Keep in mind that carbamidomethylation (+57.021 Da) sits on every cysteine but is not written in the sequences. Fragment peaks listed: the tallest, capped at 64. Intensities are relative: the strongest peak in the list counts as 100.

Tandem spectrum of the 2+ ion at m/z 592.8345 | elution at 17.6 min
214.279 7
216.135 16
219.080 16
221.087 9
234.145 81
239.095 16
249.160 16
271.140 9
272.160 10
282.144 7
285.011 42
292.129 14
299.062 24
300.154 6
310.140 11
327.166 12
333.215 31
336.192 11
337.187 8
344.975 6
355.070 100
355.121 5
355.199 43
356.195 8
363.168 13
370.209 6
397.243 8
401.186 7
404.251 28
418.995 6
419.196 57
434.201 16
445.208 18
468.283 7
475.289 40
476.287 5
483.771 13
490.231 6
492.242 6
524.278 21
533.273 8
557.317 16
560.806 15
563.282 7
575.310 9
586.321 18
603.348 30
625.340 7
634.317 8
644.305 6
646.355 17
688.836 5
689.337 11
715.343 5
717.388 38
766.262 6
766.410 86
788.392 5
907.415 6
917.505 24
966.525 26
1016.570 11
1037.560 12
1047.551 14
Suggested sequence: APVK(lac)AATTPTR
Match probability: 40%
Annotation: 575.310 y5, 646.355 y6, 717.388 y7, 917.505 y8, 1016.570 y9, 557.317 y10²⁺, 468.283 b4, 356.195 y3-NH3

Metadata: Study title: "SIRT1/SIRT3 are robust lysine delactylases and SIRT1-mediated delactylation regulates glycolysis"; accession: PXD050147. The origin of the sample is Homo sapiens. Recorded for this sample: strain: HepG2; material: cells; health: hepatoblastoma; genotype: SIRT1 knockout; extract: lysine lactylation peptide enrichment (pan anti-Kla). The sample was digested using trypsin. The mass spectrometer used was Q Exactive HF, with HCD as the fragmentation method.